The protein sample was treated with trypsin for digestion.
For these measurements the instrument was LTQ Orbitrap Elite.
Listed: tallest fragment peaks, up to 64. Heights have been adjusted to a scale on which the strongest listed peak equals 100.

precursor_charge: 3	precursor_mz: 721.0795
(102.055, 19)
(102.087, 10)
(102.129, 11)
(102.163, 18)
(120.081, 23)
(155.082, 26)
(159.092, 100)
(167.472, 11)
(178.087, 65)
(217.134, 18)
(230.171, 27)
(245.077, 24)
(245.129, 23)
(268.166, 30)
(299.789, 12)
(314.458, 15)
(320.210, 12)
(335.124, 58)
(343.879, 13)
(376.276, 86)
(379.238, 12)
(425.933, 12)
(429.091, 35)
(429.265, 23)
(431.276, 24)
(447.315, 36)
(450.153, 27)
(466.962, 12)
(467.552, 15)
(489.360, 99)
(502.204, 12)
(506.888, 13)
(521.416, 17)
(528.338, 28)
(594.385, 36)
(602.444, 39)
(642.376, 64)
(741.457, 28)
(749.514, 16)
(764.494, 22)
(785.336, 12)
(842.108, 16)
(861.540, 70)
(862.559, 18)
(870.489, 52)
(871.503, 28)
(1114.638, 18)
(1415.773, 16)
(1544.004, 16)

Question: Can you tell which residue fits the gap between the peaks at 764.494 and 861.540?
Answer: The observed gap, 97.046, agrees with the residue mass of proline (P), 97.053.

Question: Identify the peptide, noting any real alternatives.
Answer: [TMT6plex]-AAGVNVEPFWPGLFAK[TMT6plex]
Confidence: 99%

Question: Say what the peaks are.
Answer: 376.276 -> y1, 447.315 -> y2, 594.385 -> y3, 764.494 -> y5, 861.540 -> y6, 431.276 -> y6 2+, 429.265 -> b3, 528.338 -> b4, 642.376 -> b5, 741.457 -> b6, 870.489 -> b7, 155.082 -> int. PG, 217.134 -> int. PF-CO, 245.129 -> int. PF, 268.166 -> int. PGL, 102.055 -> imm E, 120.081 -> imm F, 159.092 -> imm W, 230.171 -> cleaved tag

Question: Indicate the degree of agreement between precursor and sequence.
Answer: That is an error of +1.4 ppm, since the calculated m/z is 721.0785.